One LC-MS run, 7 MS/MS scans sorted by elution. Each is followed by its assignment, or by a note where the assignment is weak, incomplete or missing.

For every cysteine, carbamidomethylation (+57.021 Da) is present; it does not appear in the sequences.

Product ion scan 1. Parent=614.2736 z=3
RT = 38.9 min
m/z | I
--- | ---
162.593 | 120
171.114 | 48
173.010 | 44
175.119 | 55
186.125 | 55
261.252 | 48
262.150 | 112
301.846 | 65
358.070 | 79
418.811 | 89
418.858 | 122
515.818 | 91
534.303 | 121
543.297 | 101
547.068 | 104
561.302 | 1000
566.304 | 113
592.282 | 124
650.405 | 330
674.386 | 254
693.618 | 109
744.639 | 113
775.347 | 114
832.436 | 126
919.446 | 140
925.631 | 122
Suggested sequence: SEHVTSNSS(ph)SALGLESR [15%]; else S(ph)EHVTSNSSSALGLESR [15%]; else SEHVTSNS(ph)SSALGLESR [15%]; else SEHVTSNSSS(ph)ALGLESR [15%]; else something unlisted [40%]
The fragments leave the site open.
Ion assignments (top candidate): 171.114 -> internal LG, 175.119 -> y1, 262.150 -> y2, 543.297 -> y5-H2O, 561.302 -> y5, 674.386 -> y6, 832.436 -> y8

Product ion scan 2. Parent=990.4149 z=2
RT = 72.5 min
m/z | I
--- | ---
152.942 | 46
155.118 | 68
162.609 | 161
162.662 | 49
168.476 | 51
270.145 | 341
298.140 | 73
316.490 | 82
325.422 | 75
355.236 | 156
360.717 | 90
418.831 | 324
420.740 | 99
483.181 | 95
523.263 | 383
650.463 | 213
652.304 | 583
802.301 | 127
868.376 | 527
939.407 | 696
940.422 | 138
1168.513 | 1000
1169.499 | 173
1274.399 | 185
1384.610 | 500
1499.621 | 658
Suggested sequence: S(ph)LSIDSETQATDEGYQR [60%]; else SLS(ph)IDSETQATDEGYQR [35%]
The fragments leave the site open.
Ion assignments (top candidate): 270.145 -> b3-H3PO4, 523.263 -> y4, 652.304 -> y5, 868.376 -> y7, 939.407 -> y8, 1168.513 -> y10, 1384.610 -> y12, 1499.621 -> y13

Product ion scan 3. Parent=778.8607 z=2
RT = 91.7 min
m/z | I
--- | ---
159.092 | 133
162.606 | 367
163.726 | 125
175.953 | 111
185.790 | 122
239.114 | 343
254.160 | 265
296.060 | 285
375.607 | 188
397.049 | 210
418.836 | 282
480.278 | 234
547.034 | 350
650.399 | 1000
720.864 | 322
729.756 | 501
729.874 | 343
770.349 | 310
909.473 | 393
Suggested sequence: HTS(ph)LEGAGPFFSVK [55%]; else something unlisted [45%]
Ion assignments: 239.114 -> b2, 480.278 -> y4, 729.874 -> p-H3PO4++, 770.349 -> p-NH3++, 909.473 -> y9

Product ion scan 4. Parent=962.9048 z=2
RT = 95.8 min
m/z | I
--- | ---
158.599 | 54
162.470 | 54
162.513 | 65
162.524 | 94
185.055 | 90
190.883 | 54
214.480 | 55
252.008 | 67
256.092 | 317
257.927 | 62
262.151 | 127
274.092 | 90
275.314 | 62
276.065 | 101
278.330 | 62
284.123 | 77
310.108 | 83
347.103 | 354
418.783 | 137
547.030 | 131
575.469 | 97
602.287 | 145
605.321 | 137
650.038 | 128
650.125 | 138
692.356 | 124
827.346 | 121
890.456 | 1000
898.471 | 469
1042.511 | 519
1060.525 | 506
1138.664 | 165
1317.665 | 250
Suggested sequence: DCAYGSITS(ph)PTSTLESR [90%]; else DCAYGSIT(ph)SPTSTLESR [5%]
The fragments leave the site open.
Error: +1.5 ppm
Ion assignments (top candidate): 262.151 -> y2, 276.065 -> b2, 347.103 -> b3, 605.321 -> y5, 692.356 -> y6, 890.456 -> y8, 1060.525 -> y10-H3PO4, 1317.665 -> y13-H3PO4

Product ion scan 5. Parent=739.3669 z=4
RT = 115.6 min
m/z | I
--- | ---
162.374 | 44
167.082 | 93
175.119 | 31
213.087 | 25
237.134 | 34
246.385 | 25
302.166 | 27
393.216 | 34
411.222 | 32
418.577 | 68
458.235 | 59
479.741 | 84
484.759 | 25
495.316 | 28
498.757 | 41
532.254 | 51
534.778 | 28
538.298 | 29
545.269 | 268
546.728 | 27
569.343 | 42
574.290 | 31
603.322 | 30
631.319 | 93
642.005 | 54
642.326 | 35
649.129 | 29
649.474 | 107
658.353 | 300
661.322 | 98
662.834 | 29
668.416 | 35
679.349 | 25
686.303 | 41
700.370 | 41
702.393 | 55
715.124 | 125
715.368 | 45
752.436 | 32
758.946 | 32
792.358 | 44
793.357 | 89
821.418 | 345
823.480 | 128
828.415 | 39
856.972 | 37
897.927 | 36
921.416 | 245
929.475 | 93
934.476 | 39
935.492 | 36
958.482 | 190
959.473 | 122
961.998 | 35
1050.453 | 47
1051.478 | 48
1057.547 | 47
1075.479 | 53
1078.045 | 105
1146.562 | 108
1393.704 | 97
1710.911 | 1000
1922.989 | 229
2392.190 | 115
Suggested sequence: VS(ph)PSIHVTMPDPSKVEIVHYISGPER [75%]; else VSPS(ph)IHVTMPDPSKVEIVHYISGPER [15%]
The fragments leave the site open.
Ion assignments (top candidate): 175.119 -> y1, 213.087 -> internal PD, 237.134 -> internal HV, 302.166 -> b6-H3PO4++, 458.235 -> y4, 479.741 -> y8++, 545.269 -> y5, 603.322 -> b6-H3PO4, 658.353 -> y6, 702.393 -> b7-H3PO4, 821.418 -> y7, 934.476 -> b9-H3PO4, 958.482 -> y8, 961.998 -> y17++, 1057.547 -> y9, 1078.045 -> y19++, 1146.562 -> b11-H3PO4, 1710.911 -> y15, 1922.989 -> y17, 2392.190 -> b21-H2O

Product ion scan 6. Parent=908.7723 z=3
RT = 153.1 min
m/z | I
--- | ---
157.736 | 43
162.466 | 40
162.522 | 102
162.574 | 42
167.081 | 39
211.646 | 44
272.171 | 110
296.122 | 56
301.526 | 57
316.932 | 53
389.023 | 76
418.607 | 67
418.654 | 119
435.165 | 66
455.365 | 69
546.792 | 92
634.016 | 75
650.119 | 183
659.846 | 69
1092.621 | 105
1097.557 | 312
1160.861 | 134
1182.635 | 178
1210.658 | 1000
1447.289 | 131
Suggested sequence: LPEFRPEEVLPS(ph)PTLQSLATS(ph)PR [25%]; else LPEFRPEEVLPSPTLQS(ph)LATS(ph)PR [10%]; else LPEFRPEEVLPS(ph)PTLQS(ph)LATSPR [5%]; else something unlisted [60%]
The fragments leave the site open.
Ion assignments (top candidate): 272.171 -> y2, 1097.557 -> b9, 1210.658 -> b10

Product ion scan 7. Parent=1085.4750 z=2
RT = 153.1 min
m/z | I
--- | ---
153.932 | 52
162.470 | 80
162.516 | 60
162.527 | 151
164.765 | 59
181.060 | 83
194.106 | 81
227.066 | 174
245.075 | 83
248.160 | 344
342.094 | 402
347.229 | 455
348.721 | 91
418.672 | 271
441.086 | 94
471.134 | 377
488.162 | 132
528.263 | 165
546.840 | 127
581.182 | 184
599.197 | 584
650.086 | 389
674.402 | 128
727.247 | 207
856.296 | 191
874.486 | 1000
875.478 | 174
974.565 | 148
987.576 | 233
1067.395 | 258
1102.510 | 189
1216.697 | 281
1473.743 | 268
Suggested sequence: (ac)-S(ph)DDEQQEQTIAEDLVVTK [99%]
Error: -0.4 ppm
Ion assignments: 227.066 -> b2-H3PO4, 245.075 -> internal DE, 248.160 -> y2, 342.094 -> b3-H3PO4, 347.229 -> y3, 471.134 -> b4-H3PO4, 488.162 -> internal DDEQ, 599.197 -> b5-H3PO4, 674.402 -> y6, 727.247 -> b6-H3PO4, 856.296 -> b7-H3PO4, 874.486 -> y8, 987.576 -> y9, 1216.697 -> y11

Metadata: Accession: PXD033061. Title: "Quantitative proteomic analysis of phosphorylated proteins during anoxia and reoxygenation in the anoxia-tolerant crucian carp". The sample was obtained from Carassius carassius. The sample: material: brain; extract: phosphopeptides (TiO2 enrichment). The sample was digested using trypsin. Run on Q Exactive.